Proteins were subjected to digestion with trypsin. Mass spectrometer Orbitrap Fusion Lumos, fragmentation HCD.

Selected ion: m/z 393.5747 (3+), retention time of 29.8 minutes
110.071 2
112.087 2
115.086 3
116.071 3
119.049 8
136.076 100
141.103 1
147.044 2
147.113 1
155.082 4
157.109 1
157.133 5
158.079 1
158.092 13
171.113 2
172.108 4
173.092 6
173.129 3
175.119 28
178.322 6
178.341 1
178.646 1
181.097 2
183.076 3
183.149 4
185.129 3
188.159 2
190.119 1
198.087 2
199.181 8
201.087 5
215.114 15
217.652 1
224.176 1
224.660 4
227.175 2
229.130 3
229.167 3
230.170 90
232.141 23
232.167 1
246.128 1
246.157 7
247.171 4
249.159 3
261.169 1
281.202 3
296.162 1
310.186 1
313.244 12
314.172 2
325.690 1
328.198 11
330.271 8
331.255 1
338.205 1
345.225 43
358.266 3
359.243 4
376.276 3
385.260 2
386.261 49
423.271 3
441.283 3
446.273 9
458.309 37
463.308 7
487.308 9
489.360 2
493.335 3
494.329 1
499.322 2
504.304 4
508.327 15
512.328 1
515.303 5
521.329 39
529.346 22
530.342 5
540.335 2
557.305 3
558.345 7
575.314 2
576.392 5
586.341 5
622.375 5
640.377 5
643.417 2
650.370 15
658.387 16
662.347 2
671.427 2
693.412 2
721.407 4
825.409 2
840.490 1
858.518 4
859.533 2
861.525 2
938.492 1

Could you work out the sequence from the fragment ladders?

The precursor m/z of 393.5747 at charge 3+ translates to a neutral mass of 1177.702 Da.

y ions, from the C-terminus, starting at water plus a proton (19.018):
y1 175.119: +156.101 = R
y2 232.141: +57.022 = G
y3 345.225: +113.084 = L/I
y4 458.309: +113.084 = L/I
y5 529.346: +71.037 = A
y6 658.387: +129.041 = E
The whole peptide (MH+) lies 520.32 above the last y ion, matching possibly K(+229.16) + Y (order not shown)

From a start of one proton (1.007), the b ions read from the N-terminal end:
b2 521.329: +520.322 = possibly K(+229.16) + Y (order not shown)
b3 650.370: +129.041 = E
b4 721.407: +71.037 = A

That gives {520.322}EALLGR; these steps do not settle the rest. L is written for L/I.

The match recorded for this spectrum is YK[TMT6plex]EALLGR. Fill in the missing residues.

YK[TMT6plex] weighs 520.321, for the gap of 520.322.
The whole peptide comes to 1177.702 Da, against 1177.702 measured.

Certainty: confident
Fragment matches: 112.087 -> immonium R-NH3, 136.076 -> immonium Y, 157.109 -> y1-H2O, 157.133 -> internal AL-CO, 158.092 -> y1-NH3, 171.113 -> internal LG, 173.092 -> internal EA-CO, 175.119 -> y1, 183.076 -> internal EA-H2O, 185.129 -> internal AL, 199.181 -> internal LL-CO, 201.087 -> internal EA, 215.114 -> y2-NH3, 227.175 -> internal LL, 230.170 -> cleaved tag, 232.141 -> y2, 261.169 -> b2++, 296.162 -> internal EAL-H2O, 314.172 -> internal EAL, 325.690 -> b3++, 328.198 -> y3-NH3, 345.225 -> y3, 441.283 -> y4-NH3, 458.309 -> y4, 487.308 -> internal K[TMT6plex]E, 493.335 -> a2, 499.322 -> y7-H2O++, 504.304 -> b2-NH3, 508.327 -> y7++, 521.329 -> b2, 529.346 -> y5, 540.335 -> internal K[TMT6plex]EA-H2O, 558.345 -> internal K[TMT6plex]EA, 622.375 -> a3, 640.377 -> y6-H2O, 650.370 -> b3, 658.387 -> y6, 671.427 -> internal K[TMT6plex]EAL, 693.412 -> a4, 721.407 -> b4